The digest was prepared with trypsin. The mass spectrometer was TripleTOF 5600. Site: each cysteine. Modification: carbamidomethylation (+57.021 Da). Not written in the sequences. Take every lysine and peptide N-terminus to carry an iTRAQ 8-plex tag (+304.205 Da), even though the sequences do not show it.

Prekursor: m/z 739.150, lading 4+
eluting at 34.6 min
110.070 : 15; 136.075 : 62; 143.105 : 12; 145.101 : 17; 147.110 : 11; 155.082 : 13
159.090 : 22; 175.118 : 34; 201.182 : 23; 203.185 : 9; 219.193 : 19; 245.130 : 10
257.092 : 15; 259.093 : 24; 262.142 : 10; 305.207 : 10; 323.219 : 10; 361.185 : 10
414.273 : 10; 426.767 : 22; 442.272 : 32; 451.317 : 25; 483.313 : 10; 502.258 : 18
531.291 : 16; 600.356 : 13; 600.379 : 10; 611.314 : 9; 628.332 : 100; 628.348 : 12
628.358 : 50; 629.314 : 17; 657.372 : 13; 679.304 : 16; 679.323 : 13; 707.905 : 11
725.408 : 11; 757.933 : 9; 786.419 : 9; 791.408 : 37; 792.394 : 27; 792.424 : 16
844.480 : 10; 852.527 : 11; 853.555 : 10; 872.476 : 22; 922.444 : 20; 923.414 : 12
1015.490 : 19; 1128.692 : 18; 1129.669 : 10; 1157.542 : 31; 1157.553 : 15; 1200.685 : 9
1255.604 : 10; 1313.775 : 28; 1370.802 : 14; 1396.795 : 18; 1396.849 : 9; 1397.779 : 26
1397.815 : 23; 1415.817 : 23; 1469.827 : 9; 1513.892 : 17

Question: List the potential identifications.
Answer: KDLYANTVLSGGSTM[Oxidation]YPGIADR, 0.99

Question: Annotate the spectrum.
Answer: 136.075 (Y immonium), 175.118 (y1+), 361.185 (y3+), 426.767 (b2++), 483.313 (b3++), 531.291 (y5+), 600.356 (b5++), 611.314 (y6-NH3+), 628.348 (y6+), 707.905 (b7++), 791.408 (y7+), 852.527 (b2+), 1128.692 (b4+), 1313.775 (b6+), 1396.795 (b7-H2O+), 1397.779 (b7-NH3+), 1513.892 (b8+)

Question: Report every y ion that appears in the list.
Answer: y1, y3, y5, y6 and y7.

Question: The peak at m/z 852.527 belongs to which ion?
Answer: m/z 852.527 is labelled b2+, which refers to the first 2 residues (KD), charge 1+.